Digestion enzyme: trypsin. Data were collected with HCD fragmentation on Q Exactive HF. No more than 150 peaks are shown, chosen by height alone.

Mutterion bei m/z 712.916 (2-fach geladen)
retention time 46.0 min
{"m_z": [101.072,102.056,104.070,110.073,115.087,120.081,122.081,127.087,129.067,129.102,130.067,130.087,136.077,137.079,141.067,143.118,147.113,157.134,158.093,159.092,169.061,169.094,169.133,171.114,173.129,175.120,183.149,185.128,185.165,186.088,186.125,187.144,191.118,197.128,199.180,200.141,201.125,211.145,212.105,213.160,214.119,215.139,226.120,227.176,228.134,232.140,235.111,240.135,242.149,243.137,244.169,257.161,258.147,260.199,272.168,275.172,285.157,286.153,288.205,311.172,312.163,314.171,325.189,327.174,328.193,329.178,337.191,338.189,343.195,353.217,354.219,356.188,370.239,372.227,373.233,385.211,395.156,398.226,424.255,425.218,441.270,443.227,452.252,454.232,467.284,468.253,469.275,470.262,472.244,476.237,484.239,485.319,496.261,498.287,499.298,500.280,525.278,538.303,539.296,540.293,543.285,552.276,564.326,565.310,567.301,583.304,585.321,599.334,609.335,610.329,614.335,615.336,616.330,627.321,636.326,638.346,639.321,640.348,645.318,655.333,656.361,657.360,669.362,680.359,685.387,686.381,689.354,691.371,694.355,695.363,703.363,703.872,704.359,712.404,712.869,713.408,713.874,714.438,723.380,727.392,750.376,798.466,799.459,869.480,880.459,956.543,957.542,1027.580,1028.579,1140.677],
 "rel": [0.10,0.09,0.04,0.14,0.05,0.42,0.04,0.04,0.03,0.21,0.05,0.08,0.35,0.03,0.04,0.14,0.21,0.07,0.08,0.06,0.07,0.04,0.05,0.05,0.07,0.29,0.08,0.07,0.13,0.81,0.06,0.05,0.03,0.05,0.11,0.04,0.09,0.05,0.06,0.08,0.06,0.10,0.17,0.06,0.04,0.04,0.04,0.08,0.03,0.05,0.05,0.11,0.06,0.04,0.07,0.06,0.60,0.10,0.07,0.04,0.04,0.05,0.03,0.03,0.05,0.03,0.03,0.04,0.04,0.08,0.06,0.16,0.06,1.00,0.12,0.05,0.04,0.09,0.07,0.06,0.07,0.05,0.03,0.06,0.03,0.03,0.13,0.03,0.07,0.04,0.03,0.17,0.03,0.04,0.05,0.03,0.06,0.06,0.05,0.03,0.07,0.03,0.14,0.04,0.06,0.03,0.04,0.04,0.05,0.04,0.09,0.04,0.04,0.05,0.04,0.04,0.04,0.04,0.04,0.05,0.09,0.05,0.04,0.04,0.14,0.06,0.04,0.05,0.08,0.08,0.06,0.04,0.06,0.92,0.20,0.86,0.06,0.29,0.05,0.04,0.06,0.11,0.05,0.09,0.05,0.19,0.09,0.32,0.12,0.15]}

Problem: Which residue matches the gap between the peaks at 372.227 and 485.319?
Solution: The difference is 113.092, which corresponds to leucine or isoleucine (L/I), residue mass 113.084.

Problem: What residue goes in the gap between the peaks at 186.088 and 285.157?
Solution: A gap of 99.069 fits valine (V), residue mass 99.068.

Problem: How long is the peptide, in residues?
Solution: It contains 14 residues.

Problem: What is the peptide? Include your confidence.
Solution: ANVIASALAQ[Deamidated]IPQK [98%]

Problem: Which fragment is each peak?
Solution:
101.072 → Q immonium
129.102 → y1-H2O
130.087 → y1-NH3
147.113 → y1
158.093 → a2
169.061 → b2-NH3
186.088 → b2
257.161 → a3
258.147 → y2-NH3
275.172 → y2
285.157 → b3
314.171 → internal LAQ[Deamidated]
372.227 → y3
373.233 → y3 isotope
385.211 → internal ALAQ[Deamidated]
452.252 → b5-NH3
469.275 → b5
470.262 → y9-NH3++
485.319 → y4
538.303 → b6-H2O
609.335 → b7-H2O
610.329 → b7-NH3
685.387 → y6
798.466 → y7
956.543 → y9
957.542 → y9 isotope
1027.580 → y10
1028.579 → y10 isotope
1140.677 → y11

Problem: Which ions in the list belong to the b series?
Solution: b2, b3 and b5.

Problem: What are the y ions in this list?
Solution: y1, y2, y3, y4, y6, y7, y9, y10 and y11.

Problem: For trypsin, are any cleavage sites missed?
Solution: Missed cleavages: none.

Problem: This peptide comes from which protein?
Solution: UDP-glucuronosyltransferase 2B7 (UGT2B7, P16662), residues 321 to 334.